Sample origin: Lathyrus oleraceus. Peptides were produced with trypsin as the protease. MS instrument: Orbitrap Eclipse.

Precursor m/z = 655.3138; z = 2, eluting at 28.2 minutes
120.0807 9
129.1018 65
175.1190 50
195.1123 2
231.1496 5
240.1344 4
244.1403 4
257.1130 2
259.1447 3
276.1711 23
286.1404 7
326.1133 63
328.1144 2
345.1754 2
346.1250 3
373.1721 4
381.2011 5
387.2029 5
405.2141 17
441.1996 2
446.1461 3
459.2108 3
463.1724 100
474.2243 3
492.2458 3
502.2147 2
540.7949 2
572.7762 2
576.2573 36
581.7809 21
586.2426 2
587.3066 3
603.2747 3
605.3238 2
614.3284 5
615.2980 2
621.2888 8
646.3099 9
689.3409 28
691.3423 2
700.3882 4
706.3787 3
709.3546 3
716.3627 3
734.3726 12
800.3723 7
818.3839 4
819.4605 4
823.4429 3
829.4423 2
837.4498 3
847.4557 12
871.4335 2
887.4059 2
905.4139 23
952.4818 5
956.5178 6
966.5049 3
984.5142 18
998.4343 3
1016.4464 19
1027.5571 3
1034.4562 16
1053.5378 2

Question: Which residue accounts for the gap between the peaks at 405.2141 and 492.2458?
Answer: The match is serine (S): gap 87.0317, residue mass 87.0320.

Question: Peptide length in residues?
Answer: Residues: 10.

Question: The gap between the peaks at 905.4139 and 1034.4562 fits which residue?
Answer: For a gap of 129.0423, the match is glutamate (E), with residue mass 129.0426.

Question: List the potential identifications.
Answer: FKESELIHC(+47.98)R
Match probability: 0.90
Alternative assignments: none in contention

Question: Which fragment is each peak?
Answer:
- 463.1724: y3
- 326.1133: y2
- 175.1190: y1
- 576.2573: y4
- 689.3409: y5
- 905.4139: y7
- 276.1711: b2
- 581.7809: y9++
- 1016.4464: y8-H2O
- 984.5142: b8
- 405.2141: b3
- 1034.4562: y8
- 847.4557: b7
- 734.3726: b6
- 646.3099: parent-H2O++
- 120.0807: imm(F)
- 621.2888: b5
- 800.3723: y6-H2O
- 956.5178: a8
- 387.2029: b3-H2O
- 818.3839: y6
- 819.4605: a7
- 459.2108: internal ESEL
- 706.3787: a6
- 259.1447: b2-NH3
- 603.2747: b5-H2O
- 346.1250: internal ESE
- 716.3627: b6-H2O
- 492.2458: b4
- 966.5049: b8-H2O
- 446.1461: y3-NH3
- 345.1754: y5++
- 572.7762: y9-H2O++
- 328.1144: internal ESE-H2O
- 829.4423: b7-H2O
- 887.4059: y7-H2O

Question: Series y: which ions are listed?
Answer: y1, y2, y3, y4, y5, y6, y7, y8 and y9.